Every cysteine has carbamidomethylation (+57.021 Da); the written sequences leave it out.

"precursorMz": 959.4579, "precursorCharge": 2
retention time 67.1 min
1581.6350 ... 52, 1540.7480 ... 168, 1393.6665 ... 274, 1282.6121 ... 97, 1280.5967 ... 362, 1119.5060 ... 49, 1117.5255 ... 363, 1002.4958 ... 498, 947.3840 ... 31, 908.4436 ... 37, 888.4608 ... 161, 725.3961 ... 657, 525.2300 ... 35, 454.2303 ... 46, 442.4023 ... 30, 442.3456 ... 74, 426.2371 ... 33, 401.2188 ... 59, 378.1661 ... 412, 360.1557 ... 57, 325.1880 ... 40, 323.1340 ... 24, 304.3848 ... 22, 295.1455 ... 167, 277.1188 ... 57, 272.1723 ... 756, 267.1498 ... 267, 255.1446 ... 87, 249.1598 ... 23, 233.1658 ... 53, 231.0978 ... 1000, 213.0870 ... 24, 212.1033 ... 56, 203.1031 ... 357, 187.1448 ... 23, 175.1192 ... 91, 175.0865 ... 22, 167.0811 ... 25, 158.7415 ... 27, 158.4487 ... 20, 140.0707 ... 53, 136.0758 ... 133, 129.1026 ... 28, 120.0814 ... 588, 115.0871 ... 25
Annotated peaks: b2 = 231.0978, y2 = 272.1723, y6 = 725.3961, F immonium = 120.0814, y8 = 1002.4958, b3 = 378.1661, y9 = 1117.5255, y10 = 1280.5967, a2 = 203.1031, y11 = 1393.6665, int FF-28 = 267.1498, y12 = 1540.7480, int FF = 295.1455, y7 = 888.4608, Y immonium = 136.0758, y1 = 175.1192, y2-17 = 255.1446, y3 = 401.2188, b3-18 = 360.1557, int EF = 277.1188, int PN = 212.1033, int PNLE = 454.2303, int PNL = 325.1880, b4 = 525.2300, b2-18 = 213.0870
What it could be:
1. TEFFLYDNYPNLEPR [99%]
Molecular formula: C90H124N20O27
Protein match: Aspartate--ammonia ligase (asnA, A0AAE6IU00)
Position in protein: 157-171
Measured neutral mass: 1916.901 Da
Residues whose order the peaks leave open: T1-E2, P10-L12

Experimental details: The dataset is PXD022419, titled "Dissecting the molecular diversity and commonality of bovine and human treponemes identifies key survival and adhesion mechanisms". Recorded for this sample: material: cell pellet. Digestion protease: trypsin. Mass spectrometer: Q Exactive.